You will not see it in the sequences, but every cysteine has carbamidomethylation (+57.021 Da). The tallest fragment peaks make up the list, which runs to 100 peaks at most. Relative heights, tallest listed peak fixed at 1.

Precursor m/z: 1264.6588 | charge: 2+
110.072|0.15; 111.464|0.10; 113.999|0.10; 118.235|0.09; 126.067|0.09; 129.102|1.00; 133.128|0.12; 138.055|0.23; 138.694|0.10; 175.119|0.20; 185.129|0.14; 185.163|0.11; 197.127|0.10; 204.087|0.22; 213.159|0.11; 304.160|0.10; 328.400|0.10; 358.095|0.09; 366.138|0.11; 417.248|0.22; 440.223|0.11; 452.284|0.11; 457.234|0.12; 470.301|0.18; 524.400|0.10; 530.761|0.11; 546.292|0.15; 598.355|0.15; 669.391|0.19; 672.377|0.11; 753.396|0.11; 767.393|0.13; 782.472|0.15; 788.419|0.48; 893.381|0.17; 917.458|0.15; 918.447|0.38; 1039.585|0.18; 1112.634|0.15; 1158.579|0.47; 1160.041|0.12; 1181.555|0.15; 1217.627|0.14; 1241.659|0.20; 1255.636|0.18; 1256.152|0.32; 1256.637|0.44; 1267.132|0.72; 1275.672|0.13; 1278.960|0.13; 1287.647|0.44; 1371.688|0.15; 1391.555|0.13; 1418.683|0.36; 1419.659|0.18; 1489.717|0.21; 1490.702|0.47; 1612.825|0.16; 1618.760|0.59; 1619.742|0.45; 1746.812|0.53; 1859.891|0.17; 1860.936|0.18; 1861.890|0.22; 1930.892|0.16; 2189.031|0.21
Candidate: VLKEQALQEAMEQLEQ(deam)LELER
Confidence: highly likely
Elemental formula: C108H182N28O39S; Error: +7.5 ppm; Bonds covered: 16 of 20; Precursor neutral mass: 2527.303 Da; Order taken from the database: V1-L2, K3-E4, Q13-L14, Q16-L17
Peak annotations: 175.119 [y1]; 185.129 [int(AL)]; 185.163 [a2]; 213.159 [b2]; 304.160 [y2]; 417.248 [y3]; 452.284 [b4-H2O]; 470.301 [b4]; 546.292 [y4]; 598.355 [b5]; 669.391 [b6]; 782.472 [b7]; 788.419 [y6]; 917.458 [y7]; 1039.585 [b9]; 1158.579 [y9]; 1241.659 [b11]; 1255.636 [prec-H2O 2+]; 1256.152 [prec-NH3 2+]; 1287.647 [y10]; 1418.683 [y11]; 1489.717 [y12]; 1618.760 [y13]; 1746.812 [y14]; 1859.891 [y15]

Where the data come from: Sample: Homo sapiens. Recorded for this sample: extract: whole proteome; method: triplex SILAC (light/medium/heavy), basic reversed-phase fractionation, Q Exactive; silac mix: light lenalidomide 1 uM, medium lenalidomide 10 uM, heavy DMSO; fraction: 04. Enzyme: trypsin. Fragmentation by HCD.